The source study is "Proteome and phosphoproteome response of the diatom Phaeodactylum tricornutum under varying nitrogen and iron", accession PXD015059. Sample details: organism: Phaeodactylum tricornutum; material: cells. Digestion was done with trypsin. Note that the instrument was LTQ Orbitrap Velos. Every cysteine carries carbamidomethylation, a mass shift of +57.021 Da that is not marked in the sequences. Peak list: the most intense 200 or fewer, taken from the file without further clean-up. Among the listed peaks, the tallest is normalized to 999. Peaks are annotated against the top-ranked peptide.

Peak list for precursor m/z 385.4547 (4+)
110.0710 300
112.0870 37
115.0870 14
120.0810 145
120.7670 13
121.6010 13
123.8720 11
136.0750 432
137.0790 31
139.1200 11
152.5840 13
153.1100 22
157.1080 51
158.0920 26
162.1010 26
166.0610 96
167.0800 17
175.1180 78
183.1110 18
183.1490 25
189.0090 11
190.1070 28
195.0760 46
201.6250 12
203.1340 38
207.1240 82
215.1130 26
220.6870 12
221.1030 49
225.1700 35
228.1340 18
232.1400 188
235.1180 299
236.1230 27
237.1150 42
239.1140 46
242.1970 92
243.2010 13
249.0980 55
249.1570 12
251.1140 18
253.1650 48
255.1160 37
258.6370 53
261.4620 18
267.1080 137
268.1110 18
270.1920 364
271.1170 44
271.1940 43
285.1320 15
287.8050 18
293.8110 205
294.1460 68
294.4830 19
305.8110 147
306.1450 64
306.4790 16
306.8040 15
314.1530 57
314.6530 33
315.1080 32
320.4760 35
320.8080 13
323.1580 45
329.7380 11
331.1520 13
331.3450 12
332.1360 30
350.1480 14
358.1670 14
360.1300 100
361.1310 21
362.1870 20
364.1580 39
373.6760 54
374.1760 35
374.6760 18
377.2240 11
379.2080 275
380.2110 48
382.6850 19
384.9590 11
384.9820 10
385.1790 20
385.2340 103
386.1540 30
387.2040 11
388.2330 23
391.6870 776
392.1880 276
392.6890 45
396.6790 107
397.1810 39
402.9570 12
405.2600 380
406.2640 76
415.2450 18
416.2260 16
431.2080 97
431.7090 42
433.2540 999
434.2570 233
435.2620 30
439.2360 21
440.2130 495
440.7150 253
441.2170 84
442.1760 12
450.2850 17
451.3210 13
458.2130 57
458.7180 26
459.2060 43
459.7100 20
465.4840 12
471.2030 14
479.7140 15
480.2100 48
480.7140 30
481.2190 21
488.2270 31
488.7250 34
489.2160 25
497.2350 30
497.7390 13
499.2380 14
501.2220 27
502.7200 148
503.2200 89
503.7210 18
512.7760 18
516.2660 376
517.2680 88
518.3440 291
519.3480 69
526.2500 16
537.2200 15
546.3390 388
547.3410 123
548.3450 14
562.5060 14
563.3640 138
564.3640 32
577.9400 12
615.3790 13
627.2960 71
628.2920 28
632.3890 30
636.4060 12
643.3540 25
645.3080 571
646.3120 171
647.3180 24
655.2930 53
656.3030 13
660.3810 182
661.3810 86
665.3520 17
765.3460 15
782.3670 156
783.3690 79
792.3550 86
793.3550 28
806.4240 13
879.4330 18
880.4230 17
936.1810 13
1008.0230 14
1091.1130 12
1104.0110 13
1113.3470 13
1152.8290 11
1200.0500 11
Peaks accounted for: 110.0710 is H immonium | 112.0870 is R-NH3 immonium | 120.0810 is F immonium | 136.0750 is Y immonium | 137.0790 is Y immonium iso1 | 157.1080 is y1-H2O | 158.0920 is y1-NH3 | 175.1180 is y1 | 190.1070 is y3 2+ | 207.1240 is internal PH-CO | 215.1130 is y2-NH3 | 228.1340 is internal LN | 232.1400 is y2 | 235.1180 is internal PH | 236.1230 is internal PH iso1 | 239.1140 is internal HE-CO | 242.1970 is a2 | 243.2010 is a2 iso1 | 249.0980 is internal HE-H2O | 253.1650 is b2-NH3 | 258.6370 is y4 2+ | 261.4620 is y6 3+ | 267.1080 is internal HE | 268.1110 is internal HE iso1 | 270.1920 is b2 | 271.1940 is b2 iso1 | 285.1320 is internal HF | 293.8110 is y7 3+ | 294.1460 is y7 3+ iso1 | 294.4830 is y7 3+ iso2 | 314.1530 is y5-H2O 2+ | 314.6530 is y5-H2O 2+ iso1 | 323.1580 is y5 2+ | 364.1580 is internal PHE | 379.2080 is y3 | 380.2110 is y3 iso1 | 382.6850 is y6-H2O 2+ | 391.6870 is y6 2+ | 392.1880 is y6 2+ iso1 | 392.6890 is y6 2+ iso2 | 405.2600 is a3 | 406.2640 is a3 iso1 | 415.2450 is b3-H2O | 416.2260 is b3-NH3 | 431.2080 is y7-H2O 2+ | 431.7090 is y7-H2O 2+ iso1 | 433.2540 is b3 | 434.2570 is b3 iso1 | 435.2620 is b3 iso2 | 439.2360 is b7-NH3 2+ | 440.2130 is y7 2+ | 440.7150 is y7 2+ iso1 | 441.2170 is y7 2+ iso2 | 488.2270 is y8-H2O 2+ | 488.7250 is y8-NH3 2+ | 497.2350 is y8 2+ | 497.7390 is y8 2+ iso1 | 499.2380 is y4-NH3 | 501.2220 is internal PHEH | 516.2660 is y4 | 517.2680 is y4 iso1 | 518.3440 is a4 | 519.3480 is a4 iso1 | 546.3390 is b4 | 547.3410 is b4 iso1 | 548.3450 is b4 iso2 | 627.2960 is y5-H2O | 632.3890 is a5 | 643.3540 is b5-NH3 | 645.3080 is y5 | 646.3120 is y5 iso1 | 647.3180 is y5 iso2 | 660.3810 is b5 | 661.3810 is b5 iso1 | 765.3460 is y6-NH3 | 782.3670 is y6 | 783.3690 is y6 iso1
Proposed sequence: RLYLNPHEHFGR (confidence 99%)
Mods: none | Elemental formula: C70H103N23O17 | Precursor error: -0.3 ppm | Matched intensity: 78% | Bonds covered: 10 of 11 | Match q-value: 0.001 | Precursor neutral mass: 1537.790 Da | Residues the ladder does not order: R1-L2